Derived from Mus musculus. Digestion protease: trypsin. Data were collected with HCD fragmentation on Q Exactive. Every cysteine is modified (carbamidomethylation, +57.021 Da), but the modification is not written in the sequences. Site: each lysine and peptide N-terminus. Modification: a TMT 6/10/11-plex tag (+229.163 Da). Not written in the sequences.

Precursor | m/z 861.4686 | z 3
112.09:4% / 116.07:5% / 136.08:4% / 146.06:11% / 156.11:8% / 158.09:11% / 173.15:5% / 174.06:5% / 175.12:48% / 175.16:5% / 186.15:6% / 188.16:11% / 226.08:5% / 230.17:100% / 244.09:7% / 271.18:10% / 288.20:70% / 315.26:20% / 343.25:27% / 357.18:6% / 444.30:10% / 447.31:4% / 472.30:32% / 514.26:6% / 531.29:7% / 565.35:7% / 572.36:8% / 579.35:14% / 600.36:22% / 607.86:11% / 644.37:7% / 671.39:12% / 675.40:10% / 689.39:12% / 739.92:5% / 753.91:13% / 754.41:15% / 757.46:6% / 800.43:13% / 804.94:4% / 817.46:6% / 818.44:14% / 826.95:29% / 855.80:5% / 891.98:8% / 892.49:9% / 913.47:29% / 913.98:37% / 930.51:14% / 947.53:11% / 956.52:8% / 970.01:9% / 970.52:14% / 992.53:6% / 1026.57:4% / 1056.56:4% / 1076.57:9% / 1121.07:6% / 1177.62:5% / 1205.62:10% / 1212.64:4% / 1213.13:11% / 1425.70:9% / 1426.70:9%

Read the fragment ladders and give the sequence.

The precursor at m/z 861.4686, charge 3+, has a neutral mass of 2581.384 Da.

With water plus a proton (19.018) as the starting point, the y ladder from the C-terminus reads:
y1 175.12: +156.10 = R
y2 288.20: +113.08 = L/I
y4 531.29: +243.09 = perhaps D + Q, or E + N, or G + W (order unknown)
y5 644.37: +113.08 = L/I
y6 757.46: +113.09 = L/I
y7 947.53: +190.07 = W(+3.99)
y8 1076.57: +129.04 = E
y9 1205.62: +129.05 = E
y11 1425.70: +220.08 = perhaps G + Y (order unknown)
Between the last y ion and the whole peptide (MH+): 1156.69 = a gap (residues unknown)

b ladder as read from the N-terminus, with a proton (1.007) as the base:
b1 343.25: +342.24 = L/I with the terminal +229.16
b2 472.30: +129.05 = E
b3 600.36: +128.06 = Q
b4 671.39: +71.03 = A
b5 800.43: +129.04 = E

Across the two ladders, b 800.43 to the complement of y 1425.70: 357.27 = K(+229.16)

Combined: LEQAEK<220.08>EEW(kyn)LL<243.09>LR. These steps give only the mass of each gap. Any L could be I.

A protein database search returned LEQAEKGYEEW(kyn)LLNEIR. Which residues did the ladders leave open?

The gap of 220.08 is GY, calculated 220.085.
The gap of 243.09 is NE, calculated 243.086.
Total: 2581.379 Da calculated, 2581.384 Da from the precursor.

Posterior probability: 90%
Ions assigned:
imm. R-NH3: 112.09
imm. Y: 136.08
y1-NH3: 158.09
y1: 175.12
internal-NE-H2O: 226.08
intact tag: 230.17
internal-NE: 244.09
y2-NH3: 271.18
y2: 288.20
a1: 315.26
b1: 343.25
internal-LNE: 357.18
a2: 444.30
b2: 472.30
y4-NH3: 514.26
y4: 531.29
a3: 572.36
b6^2: 579.35
b3: 600.36
b7^2: 607.86
y5: 644.37
b4: 671.39
b8^2: 689.39
b9^2: 753.91
b9^2 M+1: 754.41
y6: 757.46
b5: 800.43
b10^2: 818.44
p-NH3^3: 855.80
y12^2: 891.98
y12^2 M+1: 892.49
b11^2: 913.47
b11^2 M+1: 913.98
y7-NH3: 930.51
y7: 947.53
b12^2: 970.01
b12^2 M+1: 970.52
b13^2: 1026.57
y8: 1076.57
y9: 1205.62
y11: 1425.70
y11 M+1: 1426.70